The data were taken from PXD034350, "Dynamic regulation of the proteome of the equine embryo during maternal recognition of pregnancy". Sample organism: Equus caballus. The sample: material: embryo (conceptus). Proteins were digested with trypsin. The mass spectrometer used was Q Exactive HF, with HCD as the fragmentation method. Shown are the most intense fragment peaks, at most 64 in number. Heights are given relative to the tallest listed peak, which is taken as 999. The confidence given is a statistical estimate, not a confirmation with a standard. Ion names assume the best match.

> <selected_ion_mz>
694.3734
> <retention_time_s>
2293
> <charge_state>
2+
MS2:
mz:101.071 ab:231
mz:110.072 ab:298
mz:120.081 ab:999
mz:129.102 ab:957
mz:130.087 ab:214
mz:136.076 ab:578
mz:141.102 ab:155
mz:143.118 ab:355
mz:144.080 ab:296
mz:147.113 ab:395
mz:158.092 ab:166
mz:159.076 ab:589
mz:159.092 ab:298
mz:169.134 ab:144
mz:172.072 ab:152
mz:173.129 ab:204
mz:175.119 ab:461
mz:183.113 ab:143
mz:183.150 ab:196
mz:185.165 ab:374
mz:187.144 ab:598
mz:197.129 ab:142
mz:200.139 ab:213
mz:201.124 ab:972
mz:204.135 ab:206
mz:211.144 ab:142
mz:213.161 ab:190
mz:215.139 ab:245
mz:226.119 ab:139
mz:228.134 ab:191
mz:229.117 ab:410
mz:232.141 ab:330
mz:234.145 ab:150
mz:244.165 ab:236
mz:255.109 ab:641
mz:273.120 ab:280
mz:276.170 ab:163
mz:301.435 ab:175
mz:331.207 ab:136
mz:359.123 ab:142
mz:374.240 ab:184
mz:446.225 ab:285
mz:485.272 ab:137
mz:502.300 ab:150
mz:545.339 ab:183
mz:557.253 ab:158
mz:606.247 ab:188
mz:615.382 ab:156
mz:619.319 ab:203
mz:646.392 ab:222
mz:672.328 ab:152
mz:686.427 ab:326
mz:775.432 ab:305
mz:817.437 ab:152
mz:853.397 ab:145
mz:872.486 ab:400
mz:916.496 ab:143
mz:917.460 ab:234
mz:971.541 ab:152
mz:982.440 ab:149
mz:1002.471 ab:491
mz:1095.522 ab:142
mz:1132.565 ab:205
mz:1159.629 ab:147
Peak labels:
- y1 +K, 147.113
- y3 +NL, 374.240
- y4 +Q, 502.300
- y5 +L, 615.382
- y6 +A, 686.427
- y7 +E[Carbamidomethyl], 872.486
- y8 +V, 971.541
- y10 +ST, 1159.629
- b2 +DL, 229.117
- y1-H2O, 129.102
- y1-NH3, 130.087
- y4-NH3, 485.272
- a2, 201.124
- imm Q, 101.071
Best hit: DLSTVE[Carbamidomethyl]ALQNLK
P(correct): 90%
Molecular formula: C59H102N16O22 | Theoretical neutral mass: 1386.7355 Da | Mass error: -2.3 ppm | Cleavages seen: 8 of 11